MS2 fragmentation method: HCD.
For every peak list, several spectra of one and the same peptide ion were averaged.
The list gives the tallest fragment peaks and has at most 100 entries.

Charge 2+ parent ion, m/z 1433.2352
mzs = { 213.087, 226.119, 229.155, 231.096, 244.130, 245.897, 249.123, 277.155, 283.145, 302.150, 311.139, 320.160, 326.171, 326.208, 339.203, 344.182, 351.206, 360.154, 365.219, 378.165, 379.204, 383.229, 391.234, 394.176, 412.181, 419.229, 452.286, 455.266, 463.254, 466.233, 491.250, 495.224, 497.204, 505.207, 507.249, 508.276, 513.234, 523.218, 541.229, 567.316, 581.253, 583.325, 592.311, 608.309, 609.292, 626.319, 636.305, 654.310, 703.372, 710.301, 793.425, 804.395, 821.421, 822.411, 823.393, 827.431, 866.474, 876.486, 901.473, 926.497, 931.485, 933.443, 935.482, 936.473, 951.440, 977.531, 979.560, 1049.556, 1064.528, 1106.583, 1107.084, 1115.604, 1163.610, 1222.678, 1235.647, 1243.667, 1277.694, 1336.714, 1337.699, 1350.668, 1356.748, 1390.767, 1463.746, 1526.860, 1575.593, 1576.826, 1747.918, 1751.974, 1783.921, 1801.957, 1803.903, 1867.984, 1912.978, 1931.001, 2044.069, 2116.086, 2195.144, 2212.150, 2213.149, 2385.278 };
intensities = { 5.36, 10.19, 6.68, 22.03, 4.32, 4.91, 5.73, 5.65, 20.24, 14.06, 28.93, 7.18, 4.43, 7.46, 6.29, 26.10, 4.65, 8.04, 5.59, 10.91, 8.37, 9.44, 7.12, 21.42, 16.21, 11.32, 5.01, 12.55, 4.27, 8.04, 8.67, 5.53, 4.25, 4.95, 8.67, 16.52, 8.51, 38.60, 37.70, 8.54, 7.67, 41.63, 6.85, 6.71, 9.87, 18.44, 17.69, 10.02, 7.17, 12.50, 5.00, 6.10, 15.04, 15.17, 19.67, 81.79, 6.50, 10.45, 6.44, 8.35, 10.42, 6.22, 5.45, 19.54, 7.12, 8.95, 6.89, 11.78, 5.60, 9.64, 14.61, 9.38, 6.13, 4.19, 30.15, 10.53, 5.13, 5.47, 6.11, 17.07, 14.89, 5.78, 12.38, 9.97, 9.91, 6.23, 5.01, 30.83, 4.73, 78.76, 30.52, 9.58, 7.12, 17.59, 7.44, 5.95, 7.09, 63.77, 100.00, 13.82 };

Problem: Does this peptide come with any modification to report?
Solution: Negative.

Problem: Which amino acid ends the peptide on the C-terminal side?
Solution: Lysine, symbol K.

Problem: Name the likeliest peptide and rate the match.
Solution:
- YFTEIPALEPQLLDWLLLEDSMTK - 0.99

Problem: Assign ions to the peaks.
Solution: 213.087 is int(TE-H2O); 226.119 is int(PQ); 231.096 is int(TE); 249.123 is int(FT); 283.145 is a2; 311.139 is b2; 326.171 is int(TEI-H2O); 339.203 is int(PQL); 344.182 is int(TEI); 360.154 is int(FTE-H2O); 378.165 is int(FTE); 379.204 is y3; 394.176 is b3-H2O; 412.181 is b3; 452.286 is int(PQLL); 466.233 is y4; 491.250 is int(FTEI); 508.276 is int(PALEP); 513.234 is a4; 523.218 is b4-H2O; 541.229 is b4; 567.316 is int(PQLLD); 581.253 is y5; 626.319 is a5; 636.305 is b5-H2O; 654.310 is b5; 710.301 is y6; 804.395 is b7-H2O; 822.411 is b7; 823.393 is y7; 901.473 is y15²⁺; 935.482 is b8; 936.473 is y8; 1049.556 is y9; 1064.528 is b9; 1106.583 is y19²⁺; 1107.084 is y19²⁺+i; 1235.647 is y10; 1350.668 is y11; 1463.746 is y12; 1576.826 is y13; 1783.921 is y15-H2O; 1801.957 is y15; 1912.978 is b16-NH3; 1931.001 is y16; 2044.069 is y17; 2195.144 is y19-NH3; 2212.150 is y19; 2213.149 is y19+i

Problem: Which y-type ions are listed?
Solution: y3, y4, y5, y6, y7, y8, y9, y10, y11, y12, y13, y15, y16, y17 and y19.

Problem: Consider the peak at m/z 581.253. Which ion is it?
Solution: m/z 581.253 is identified as y5, representing the last 5 residues (DSMTK), charge 1+.

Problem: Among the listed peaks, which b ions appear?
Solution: b2, b3, b4, b5, b7, b8 and b9.